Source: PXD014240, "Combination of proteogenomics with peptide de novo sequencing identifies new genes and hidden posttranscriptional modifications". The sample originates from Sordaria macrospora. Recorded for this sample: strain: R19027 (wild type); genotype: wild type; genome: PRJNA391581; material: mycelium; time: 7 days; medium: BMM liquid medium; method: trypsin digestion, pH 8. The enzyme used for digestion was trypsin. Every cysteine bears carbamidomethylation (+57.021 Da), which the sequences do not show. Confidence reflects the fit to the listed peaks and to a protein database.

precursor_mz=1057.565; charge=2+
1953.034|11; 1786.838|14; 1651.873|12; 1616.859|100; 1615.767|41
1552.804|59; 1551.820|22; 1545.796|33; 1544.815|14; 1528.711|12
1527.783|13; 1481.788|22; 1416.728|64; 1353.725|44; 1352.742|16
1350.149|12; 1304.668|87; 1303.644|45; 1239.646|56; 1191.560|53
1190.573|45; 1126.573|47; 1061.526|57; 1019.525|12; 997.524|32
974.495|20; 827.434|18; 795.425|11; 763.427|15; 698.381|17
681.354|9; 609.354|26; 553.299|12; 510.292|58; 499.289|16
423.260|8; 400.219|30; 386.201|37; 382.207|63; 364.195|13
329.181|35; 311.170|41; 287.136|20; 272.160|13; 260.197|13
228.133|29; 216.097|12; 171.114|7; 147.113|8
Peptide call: LNTAVAQLLESFAM[+15.9949]VSYLK (99%)
Chemical formula: C96H156N22O29S; Share of listed intensity explained: 54%; Bonds covered: 16 of 18; Protein: GPN-loop GTPase 3 (SMACR_04317, A0A8S9A500); Protein positions: 240-258; Neutral mass: 2113.115 Da
Peak assignments: 147.11 is y1 | 260.20 is y2 | 423.26 is y3 | 510.29 is y4 | 609.35 is y5 | 827.43 is y7 | 974.50 is y8 | 1061.53 is y9 | 1190.57 is y10 | 1303.64 is y11 | 1416.73 is y12 | 1544.82 is y13 | 228.13 is b2 | 329.18 is b3 | 400.22 is b4 | 499.29 is b5 | 698.38 is b7 | 1126.57 is y10-CH4SO | 1352.74 is y12-CH4SO | 1527.78 is y13-NH3 | 311.17 is b3-H2O | 382.21 is b4-H2O | 553.30 is b6-NH3 | 681.35 is b7-NH3 | 171.11 is int AV | 216.10 is int NT | 272.16 is int TAV | 287.14 is int NTA | 386.20 is int NTAV